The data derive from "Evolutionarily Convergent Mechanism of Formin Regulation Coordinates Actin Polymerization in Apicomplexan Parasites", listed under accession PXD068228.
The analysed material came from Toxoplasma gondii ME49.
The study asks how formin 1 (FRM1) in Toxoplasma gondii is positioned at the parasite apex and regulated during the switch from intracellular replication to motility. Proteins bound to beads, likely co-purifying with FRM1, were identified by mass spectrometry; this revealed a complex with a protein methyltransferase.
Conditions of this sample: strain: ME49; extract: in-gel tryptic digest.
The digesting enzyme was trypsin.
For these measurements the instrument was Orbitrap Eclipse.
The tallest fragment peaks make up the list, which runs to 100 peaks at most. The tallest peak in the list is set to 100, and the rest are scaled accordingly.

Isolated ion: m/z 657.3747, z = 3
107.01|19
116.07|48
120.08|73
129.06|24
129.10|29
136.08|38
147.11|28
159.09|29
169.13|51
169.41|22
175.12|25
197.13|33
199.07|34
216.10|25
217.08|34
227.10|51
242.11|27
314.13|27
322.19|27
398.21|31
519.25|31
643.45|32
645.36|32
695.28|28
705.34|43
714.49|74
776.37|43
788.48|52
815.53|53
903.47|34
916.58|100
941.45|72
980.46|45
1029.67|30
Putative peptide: LAHAGQESFLTTAAAIIKK, 0.90
Modified residues: none
Calculated monoisotopic mass: 1969.0997 Da
Backbone bonds with an ion: 7 of 18
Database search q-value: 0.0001
Species: Toxoplasma gondii
Observed mass: 1969.102 Da
Residues whose order the peaks leave open: L1-H3, A4-F9, A14-K18
Interpreted peaks:
| m/z | ion |
|---|---|
| 120.08 | immonium F |
| 129.06 | internal AG |
| 129.10 | y1-18 |
| 147.11 | y1 |
| 199.07 | internal ES-18 |
| 217.08 | internal ES |
| 322.19 | b3 |
| 519.25 | b10-17^2+ |
| 643.45 | y6 |
| 714.49 | y7 |
| 776.37 | b8-18 |
| 815.53 | y8 |
| 916.58 | y9 |
| 941.45 | b9 |
| 1029.67 | y10 |